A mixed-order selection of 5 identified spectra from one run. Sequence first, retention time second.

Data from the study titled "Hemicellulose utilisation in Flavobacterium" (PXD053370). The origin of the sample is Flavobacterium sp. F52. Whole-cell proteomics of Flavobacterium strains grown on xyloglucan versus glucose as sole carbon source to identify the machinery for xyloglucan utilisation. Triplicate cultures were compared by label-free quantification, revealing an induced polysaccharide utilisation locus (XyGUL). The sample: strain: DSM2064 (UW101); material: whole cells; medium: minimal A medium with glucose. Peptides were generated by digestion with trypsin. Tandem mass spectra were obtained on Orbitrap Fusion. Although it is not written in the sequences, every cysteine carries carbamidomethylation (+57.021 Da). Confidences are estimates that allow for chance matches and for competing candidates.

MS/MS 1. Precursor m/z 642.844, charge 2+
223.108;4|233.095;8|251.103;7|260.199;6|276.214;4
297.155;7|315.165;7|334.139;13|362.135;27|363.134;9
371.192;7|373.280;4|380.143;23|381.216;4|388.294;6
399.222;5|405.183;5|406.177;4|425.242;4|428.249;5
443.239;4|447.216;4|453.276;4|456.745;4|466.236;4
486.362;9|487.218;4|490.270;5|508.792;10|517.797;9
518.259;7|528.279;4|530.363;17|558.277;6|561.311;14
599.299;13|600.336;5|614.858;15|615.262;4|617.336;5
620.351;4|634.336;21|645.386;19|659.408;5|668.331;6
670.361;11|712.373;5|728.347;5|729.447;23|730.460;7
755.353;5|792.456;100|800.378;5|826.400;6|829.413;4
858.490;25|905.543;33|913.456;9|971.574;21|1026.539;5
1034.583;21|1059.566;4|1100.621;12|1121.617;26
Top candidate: YSEIFDAALKK
Est. probability: 0.99
Fragment matches: 223.11 = a2, 233.10 = b2-H2O, 251.10 = b2, 334.14 = FDA internal, 362.14 = b3-H2O, 371.19 = DAAL internal, 380.14 = b3, 388.29 = y3, 453.28 = y8++, 508.79 = y9-H2O++, 517.80 = y9++, 530.36 = y5, 561.31 = y10++, 634.34 = parent-NH3++, 645.39 = y6, 792.46 = y7, 905.54 = y8, 1034.58 = y9, 1121.62 = y10
Likely also present: GKELEAGDLILK, charge 2, m/z 643.37; its peaks: 315.17 = b3, 373.28 = y3, 428.25 = b4, 486.36 = y4, 729.45 = y7, 800.38 = b8, 858.49 = y8, 913.46 = b9, 971.57 = y9, 1026.54 = b10, 1100.62 = y10
Retention time: 27.9 min

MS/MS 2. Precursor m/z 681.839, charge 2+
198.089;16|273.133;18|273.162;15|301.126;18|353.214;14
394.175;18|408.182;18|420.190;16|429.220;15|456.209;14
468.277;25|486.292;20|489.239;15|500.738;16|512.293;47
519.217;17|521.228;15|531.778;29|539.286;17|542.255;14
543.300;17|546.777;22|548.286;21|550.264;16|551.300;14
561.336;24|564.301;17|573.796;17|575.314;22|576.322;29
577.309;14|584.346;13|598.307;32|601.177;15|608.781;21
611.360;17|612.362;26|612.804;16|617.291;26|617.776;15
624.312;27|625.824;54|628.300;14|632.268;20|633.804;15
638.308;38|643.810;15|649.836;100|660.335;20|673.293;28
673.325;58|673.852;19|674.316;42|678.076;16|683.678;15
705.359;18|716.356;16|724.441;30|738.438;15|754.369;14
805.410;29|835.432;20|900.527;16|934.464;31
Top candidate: NWKEETPALM[Oxidation]K
Est. probability: 0.99
Fragment matches: 273.13 = a2, 301.13 = b2, 429.22 = b3, 531.78 = y9++, 575.31 = y5, 608.78 = b10++, 612.36 = y6-CH4SO, 649.84 = parent-CH4SO++, 673.33 = parent-NH3++, 805.41 = y7, 934.46 = y8
Retention time: 18.5 min

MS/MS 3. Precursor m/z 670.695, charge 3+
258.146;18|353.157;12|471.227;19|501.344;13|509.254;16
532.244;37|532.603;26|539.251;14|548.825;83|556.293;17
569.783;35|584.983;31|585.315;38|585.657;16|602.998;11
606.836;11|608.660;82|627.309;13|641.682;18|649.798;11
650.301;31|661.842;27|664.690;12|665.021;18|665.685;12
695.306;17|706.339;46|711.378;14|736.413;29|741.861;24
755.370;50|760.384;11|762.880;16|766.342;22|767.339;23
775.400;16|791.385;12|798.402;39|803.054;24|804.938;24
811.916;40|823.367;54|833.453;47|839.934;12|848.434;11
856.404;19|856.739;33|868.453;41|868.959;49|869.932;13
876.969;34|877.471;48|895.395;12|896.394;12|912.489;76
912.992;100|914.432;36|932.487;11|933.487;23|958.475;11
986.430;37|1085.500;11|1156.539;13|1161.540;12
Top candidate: SVASGHFIDNRPLDLIQK
Est. probability: 0.99
Fragment matches: 258.15 = b3, 353.16 = ASGH internal, 501.34 = y4, 539.25 = b6, 548.83 = y9++, 584.98 = y15+++, 585.32 = y15+++ 13C, 608.66 = y16+++, 641.68 = y17+++, 664.69 = parent-H2O+++, 665.02 = parent-NH3+++, 736.41 = y12++, 755.37 = b14++, 804.94 = y13++, 811.92 = b15++, 833.45 = y14++, 868.45 = b16++, 868.96 = b16++ 13C, 876.97 = y15++, 877.47 = y15++ 13C, 912.49 = y16++, 912.99 = y16++ 13C, 914.43 = b9, 932.49 = b17++
Likely also present: ICEAFRPVTAEHIAVYGAYNDQR, charge 4, m/z 670.83; its peaks: 532.24 = y4, 695.31 = y5, 766.34 = y6, 823.37 = y7, 986.43 = y8, 1085.50 = y9, 1156.54 = y10
Retention time: 31.2 min

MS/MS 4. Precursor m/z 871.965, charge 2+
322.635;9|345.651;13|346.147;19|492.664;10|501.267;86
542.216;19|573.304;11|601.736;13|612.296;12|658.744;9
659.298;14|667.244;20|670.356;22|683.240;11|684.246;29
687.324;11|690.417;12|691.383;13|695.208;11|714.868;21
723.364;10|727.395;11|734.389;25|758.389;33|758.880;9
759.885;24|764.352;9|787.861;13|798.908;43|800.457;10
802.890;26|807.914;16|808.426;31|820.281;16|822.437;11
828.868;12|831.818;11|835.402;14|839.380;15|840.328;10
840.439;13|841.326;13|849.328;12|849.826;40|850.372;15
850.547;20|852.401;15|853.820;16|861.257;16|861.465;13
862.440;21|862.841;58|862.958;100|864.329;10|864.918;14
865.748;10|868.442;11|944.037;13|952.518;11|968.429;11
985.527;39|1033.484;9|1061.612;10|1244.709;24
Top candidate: KVSQENTVVKEPQEK
Est. probability: 0.99
Fragment matches: 501.27 = y4, 612.30 = y5-H2O, 670.36 = b12++, 714.87 = y12++, 734.39 = b13++, 758.39 = y13++, 798.91 = b14++, 807.91 = y14++, 840.44 = y7-NH3, 862.96 = parent-H2O++, 868.44 = b8-H2O, 985.53 = b9
Retention time: 11.7 min

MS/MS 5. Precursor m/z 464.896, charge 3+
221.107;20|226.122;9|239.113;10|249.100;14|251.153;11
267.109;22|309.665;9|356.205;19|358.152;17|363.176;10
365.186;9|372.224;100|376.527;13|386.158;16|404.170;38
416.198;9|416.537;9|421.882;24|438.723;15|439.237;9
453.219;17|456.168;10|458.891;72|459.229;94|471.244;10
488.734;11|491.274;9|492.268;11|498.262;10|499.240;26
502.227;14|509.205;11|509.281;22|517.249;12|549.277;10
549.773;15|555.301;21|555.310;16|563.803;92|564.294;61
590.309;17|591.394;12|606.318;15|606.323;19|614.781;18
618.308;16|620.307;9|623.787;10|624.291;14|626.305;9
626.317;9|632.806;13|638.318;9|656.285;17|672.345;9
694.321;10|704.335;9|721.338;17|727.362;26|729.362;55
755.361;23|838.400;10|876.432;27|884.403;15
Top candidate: EHHLFGYHPQK
Est. probability: 0.99
Fragment matches: 239.11 = a2, 249.10 = b2-H2O, 267.11 = b2, 358.15 = GYH internal, 363.18 = HPQ internal, 365.19 = y6++, 372.22 = y3, 386.16 = b3-H2O, 404.17 = b3, 421.88 = y10+++, 438.72 = y7++, 458.89 = parent-H2O+++, 459.23 = parent-NH3+++, 491.27 = y4-H2O, 499.24 = b4-H2O, 502.23 = b8-H2O++, 509.28 = y4, 517.25 = b4, 614.78 = b10-H2O++, 623.79 = b10++, 624.29 = b10++ 13C, 672.35 = y5, 721.34 = b6, 729.36 = y6, 876.43 = y7, 884.40 = b7
Retention time: 13.7 min